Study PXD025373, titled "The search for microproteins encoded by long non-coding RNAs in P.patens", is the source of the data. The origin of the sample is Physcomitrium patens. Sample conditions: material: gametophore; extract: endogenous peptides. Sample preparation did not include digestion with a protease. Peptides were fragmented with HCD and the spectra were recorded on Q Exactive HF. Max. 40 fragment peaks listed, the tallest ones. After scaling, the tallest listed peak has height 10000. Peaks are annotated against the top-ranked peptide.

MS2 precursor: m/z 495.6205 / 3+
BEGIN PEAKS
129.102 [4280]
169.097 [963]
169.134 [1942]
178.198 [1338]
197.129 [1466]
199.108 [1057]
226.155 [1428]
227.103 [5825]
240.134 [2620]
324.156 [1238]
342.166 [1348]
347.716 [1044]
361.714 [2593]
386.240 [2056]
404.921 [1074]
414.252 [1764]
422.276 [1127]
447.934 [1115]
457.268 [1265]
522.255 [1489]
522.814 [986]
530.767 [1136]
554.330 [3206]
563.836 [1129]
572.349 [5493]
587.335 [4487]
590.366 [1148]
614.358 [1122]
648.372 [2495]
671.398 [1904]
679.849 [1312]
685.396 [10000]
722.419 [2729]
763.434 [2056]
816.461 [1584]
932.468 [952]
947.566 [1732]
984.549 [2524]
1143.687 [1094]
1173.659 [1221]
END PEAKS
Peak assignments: y3+ 342.166, y7+ 763.434, y12++ 614.358, b3+ 386.240, b5+ 554.330, b7+ 722.419, b7++ 361.714, b9+ 947.566, b10++ 522.814, b11+ 1143.687, b11++ 572.349, b13++ 685.396, y2-H2O+ 227.103, y3-H2O+ 324.156, y6-H2O+ 648.372, y8-H2O+ 816.461, y10-H2O+ 984.549, b2-H2O+ 240.134, b11-NH3++ 563.836, int. PA 169.097, int. PV-CO 169.134, int. PV 197.129, int. KP 226.155, int. PKPV 422.276, int. PAPKPV 590.366
Assignment: KEKPAPAPKPVPEP
P(correct): 99%
Next best: -
Theoretical neutral mass: 1483.8399 Da; Mass error: -0.1 ppm; Bonds covered: 8 of 13; Precursor neutral mass: 1483.840 Da; Order not fixed by the main ion series: K1-E2, P4-A5, P6-A7, P8-K9, P12-E13